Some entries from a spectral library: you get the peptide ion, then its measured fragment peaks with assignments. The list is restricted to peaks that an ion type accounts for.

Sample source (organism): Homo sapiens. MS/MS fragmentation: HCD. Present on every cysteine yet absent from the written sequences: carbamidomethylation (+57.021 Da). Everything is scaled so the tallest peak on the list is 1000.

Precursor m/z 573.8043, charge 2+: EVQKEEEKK
129.103; 1000 = y1-H2O
130.087; 300 = y1-NH3
147.113; 451 = y1
201.124; 483 = a2
211.108; 206 = b2-H2O
228.134; 47 = int VQ
229.118; 60 = b2
257.161; 47 = int QK
257.198; 120 = y2-H2O
258.146; 67 = y4-H2O^2+
275.208; 335 = y2
339.168; 224 = b3-H2O
369.177; 79 = int KEE-H2O
386.244; 135 = y3-H2O
387.188; 60 = int KEE
404.251; 114 = y3
450.745; 153 = y7-H2O^2+
451.238; 360 = y7-NH3^2+
459.748; 42 = y7^2+
467.261; 41 = b4-H2O
500.753; 55 = b8^2+
509.283; 64 = y8^2+
515.280; 63 = y4-H2O
516.230; 168 = int KEEE
533.295; 172 = y4
564.800; 688 = precursor-H2O^2+
596.306; 217 = b5-H2O
614.316; 49 = b5
644.327; 257 = y5-H2O
662.336; 334 = y5
725.353; 118 = b6-H2O
743.352; 91 = b6
790.432; 396 = y6
854.396; 137 = b7-H2O
872.409; 113 = b7
900.474; 94 = y7-H2O
901.466; 202 = y7-NH3
918.487; 164 = y7
982.482; 112 = b8-H2O
1000.502; 117 = b8
Match confidence: 99%